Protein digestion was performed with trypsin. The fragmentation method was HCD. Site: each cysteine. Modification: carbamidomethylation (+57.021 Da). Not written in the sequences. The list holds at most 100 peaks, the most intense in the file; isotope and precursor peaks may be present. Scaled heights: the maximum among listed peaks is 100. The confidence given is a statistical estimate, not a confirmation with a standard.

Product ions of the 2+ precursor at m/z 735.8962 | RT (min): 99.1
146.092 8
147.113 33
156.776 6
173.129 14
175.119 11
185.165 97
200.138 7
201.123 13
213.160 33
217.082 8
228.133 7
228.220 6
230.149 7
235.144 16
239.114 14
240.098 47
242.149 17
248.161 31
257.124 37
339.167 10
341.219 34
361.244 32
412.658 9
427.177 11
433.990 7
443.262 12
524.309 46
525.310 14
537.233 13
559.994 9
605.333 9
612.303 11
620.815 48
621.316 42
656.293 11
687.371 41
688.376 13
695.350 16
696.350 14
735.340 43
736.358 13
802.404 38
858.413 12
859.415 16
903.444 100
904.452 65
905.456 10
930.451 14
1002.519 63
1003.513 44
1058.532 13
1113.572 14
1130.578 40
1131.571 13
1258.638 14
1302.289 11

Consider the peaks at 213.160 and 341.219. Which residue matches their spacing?
The gap equals 128.059 and corresponds to glutamine (Q), which has a residue mass of 128.059.

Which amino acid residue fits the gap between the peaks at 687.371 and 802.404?
Gap of 115.033 observed, consistent with residue mass 115.027 for aspartate (D).

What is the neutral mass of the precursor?
Applying (m/z − 1.00728) × 2 yields 1469.778 Da.

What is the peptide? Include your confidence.
VLQQVTDYYLTK
Certainty: confident

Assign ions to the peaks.
147.113 (y1); 248.161 (y2); 361.244 (y3); 524.309 (y4); 687.371 (y5); 802.404 (y6); 903.444 (y7); 1002.519 (y8); 1130.578 (y9); 1258.638 (y10); 213.160 (b2); 341.219 (b3); 230.149 (y2-H2O); 620.815 (y10-H2O^2); 930.451 (b8-NH3); 185.165 (a2); 173.129 (int. VT-CO); 200.138 (int. QV-CO); 201.123 (int. VT); 217.082 (int. TD); 228.133 (int. QV); 242.149 (int. LQ); 257.124 (int. QQ); 525.310 (y4+i); 621.316 (y10-H2O^2+i); 688.376 (y5+i); 904.452 (y7+i); 905.456 (y7+2i); 1131.571 (y9+i)

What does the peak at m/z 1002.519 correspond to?
That's y8 at m/z 1002.519, in other words the last 8 residues (VTDYYLTK), charge 1+.